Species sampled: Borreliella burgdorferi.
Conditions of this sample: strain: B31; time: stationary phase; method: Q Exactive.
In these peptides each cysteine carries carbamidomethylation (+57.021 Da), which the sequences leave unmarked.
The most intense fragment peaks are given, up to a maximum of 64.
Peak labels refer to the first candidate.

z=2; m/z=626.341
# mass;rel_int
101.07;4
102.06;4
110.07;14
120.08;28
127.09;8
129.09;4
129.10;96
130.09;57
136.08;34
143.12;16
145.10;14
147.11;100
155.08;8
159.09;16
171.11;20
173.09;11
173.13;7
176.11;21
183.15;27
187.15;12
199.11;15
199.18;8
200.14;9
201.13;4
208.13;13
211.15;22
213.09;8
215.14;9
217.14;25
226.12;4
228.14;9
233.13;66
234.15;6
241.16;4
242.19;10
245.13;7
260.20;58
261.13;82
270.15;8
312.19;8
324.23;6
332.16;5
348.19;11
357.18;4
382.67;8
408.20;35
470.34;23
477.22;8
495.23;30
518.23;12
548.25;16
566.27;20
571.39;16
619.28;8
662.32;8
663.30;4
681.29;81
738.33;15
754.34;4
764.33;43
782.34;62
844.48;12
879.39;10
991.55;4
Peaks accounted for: no ion series assigned
Candidate: none found